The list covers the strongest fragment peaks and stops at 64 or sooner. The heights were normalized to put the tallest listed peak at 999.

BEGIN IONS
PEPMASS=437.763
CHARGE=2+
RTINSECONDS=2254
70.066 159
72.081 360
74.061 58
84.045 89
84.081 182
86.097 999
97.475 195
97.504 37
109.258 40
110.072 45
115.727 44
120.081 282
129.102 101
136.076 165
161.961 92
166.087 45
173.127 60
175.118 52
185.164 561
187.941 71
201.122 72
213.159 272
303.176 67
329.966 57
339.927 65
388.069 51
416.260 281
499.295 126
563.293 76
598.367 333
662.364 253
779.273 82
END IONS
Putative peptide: LVVM(+15.99)LAGR
Match probability: 99%
Modified residues: oxidation on M4; Elemental formula: C38H71N11O10S; Monoisotopic mass: 873.5106 Da; Backbone bonds with an ion: 5 of 7; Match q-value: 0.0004; Observed mass: 873.511 Da
Annotation:
immonium V 72.081
immonium L/I 86.097
y1+ 175.118
a2+ 185.164
b2+ 213.159
y3+ 303.176
y4+ 416.260
y5-CH4SO+ 499.295
y5+ 563.293
y6-CH4SO+ 598.367
y6+ 662.364

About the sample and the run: The specimen is from Paramecium tetraurelia. Proteolytic enzyme: trypsin. Acquisition was done on timsTOF Pro 2.